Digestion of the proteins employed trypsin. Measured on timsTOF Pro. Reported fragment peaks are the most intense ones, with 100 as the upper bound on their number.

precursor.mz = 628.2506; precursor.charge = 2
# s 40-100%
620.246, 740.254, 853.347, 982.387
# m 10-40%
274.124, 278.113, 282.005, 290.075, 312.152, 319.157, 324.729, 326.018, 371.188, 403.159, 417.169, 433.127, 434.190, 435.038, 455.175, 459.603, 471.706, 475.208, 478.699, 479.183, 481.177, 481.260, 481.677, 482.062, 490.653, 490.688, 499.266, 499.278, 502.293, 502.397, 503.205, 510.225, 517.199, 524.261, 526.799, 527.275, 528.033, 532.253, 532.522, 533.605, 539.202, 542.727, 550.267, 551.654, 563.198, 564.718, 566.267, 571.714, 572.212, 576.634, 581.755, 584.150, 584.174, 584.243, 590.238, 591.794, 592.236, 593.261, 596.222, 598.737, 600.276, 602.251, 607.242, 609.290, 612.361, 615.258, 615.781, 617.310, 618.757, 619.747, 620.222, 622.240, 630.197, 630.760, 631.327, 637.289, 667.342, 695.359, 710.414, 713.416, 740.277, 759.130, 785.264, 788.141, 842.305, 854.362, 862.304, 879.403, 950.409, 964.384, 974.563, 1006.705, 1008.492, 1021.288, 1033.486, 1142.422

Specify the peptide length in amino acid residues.
10 amino acid residues.

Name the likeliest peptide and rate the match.
IC(+57.02)ELC(+57.02)TC(+57.02)GDK [confident, 99%]

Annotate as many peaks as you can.
319.157 [y3], 479.183 [y4], 740.277 [y6], 853.347 [y7], 982.387 [y8], 1142.422 [y9], 571.714 [y9 2+], 274.124 [b2], 403.159 [b3], 964.384 [y8-H2O], 563.198 [y9-NH3 2+], 619.747 [parent-NH3 2+]